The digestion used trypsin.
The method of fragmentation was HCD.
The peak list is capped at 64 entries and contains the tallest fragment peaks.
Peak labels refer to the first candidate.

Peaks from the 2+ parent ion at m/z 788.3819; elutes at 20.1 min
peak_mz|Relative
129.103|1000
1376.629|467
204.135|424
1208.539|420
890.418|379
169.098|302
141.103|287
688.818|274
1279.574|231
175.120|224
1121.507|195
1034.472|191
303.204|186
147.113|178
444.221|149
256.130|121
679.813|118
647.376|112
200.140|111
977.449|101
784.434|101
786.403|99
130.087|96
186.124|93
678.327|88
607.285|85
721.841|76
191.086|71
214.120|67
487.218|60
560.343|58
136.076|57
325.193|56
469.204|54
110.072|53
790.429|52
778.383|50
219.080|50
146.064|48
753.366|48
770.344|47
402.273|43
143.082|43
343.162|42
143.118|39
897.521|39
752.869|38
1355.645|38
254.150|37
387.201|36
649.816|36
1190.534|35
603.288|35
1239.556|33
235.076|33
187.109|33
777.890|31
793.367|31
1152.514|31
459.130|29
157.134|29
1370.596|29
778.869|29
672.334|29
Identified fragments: 136.076 -> immonium Y | 141.103 -> int(PA-CO) | 169.098 -> int(PA) | 175.120 -> y_1+ | 200.140 -> b_2+ | 256.130 -> int(PAS) | 343.162 -> int(PASS) | 387.201 -> y_3+ | 444.221 -> y_4+ | 487.218 -> int(PASSGS) | 607.285 -> y_5+ | 679.813 -> y_13-H2O++ | 688.818 -> y_13++ | 752.869 -> y_14++ | 753.366 -> y_14++ 13C | 793.367 -> y_6+ | 890.418 -> y_7+ | 977.449 -> y_8+ | 1034.472 -> y_9+ | 1121.507 -> y_10+ | 1190.534 -> y_11-H2O+ | 1208.539 -> y_11+ | 1279.574 -> y_12+ | 1376.629 -> y_13+
Suggested sequence: AKPASSGSPWYGPDR (99%)
Modified residues: none | Formula: C70H102N20O22 | Precursor mass error: +0.9 ppm | Explained intensity: 52% | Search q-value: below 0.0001